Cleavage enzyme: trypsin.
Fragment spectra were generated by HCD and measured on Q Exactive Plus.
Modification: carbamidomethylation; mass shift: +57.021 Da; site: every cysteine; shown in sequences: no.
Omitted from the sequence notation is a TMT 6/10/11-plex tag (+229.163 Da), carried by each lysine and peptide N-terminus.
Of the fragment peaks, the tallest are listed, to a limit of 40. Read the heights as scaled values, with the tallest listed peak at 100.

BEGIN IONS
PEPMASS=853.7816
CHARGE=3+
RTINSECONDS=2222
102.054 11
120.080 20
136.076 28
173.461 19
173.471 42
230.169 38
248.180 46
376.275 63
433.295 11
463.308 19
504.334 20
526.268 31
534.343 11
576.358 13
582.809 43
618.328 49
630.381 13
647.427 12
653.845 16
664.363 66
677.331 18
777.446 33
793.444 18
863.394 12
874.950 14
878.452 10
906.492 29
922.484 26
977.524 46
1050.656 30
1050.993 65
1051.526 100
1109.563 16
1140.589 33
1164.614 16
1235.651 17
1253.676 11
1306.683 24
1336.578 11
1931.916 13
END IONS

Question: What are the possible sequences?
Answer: WLTYEELAALYAELCQK
Confidence: fairly confident, 90%
Runners-up: none

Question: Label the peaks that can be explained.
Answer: 1051.526 is b6 | 664.363 is y3 | 376.275 is y1 | 618.328 is y8-H2O++ | 977.524 is y6 | 230.169 is tag ion | 777.446 is y4 | 1140.589 is y7 | 906.492 is y5 | 136.076 is imm. Y | 922.484 is b5 | 1306.683 is b9 | 504.334 is y2 | 793.444 is b4 | 1235.651 is b8 | 1164.614 is b7 | 874.950 is y13-H2O++ | 630.381 is b3 | 1253.676 is y8 | 102.054 is imm. E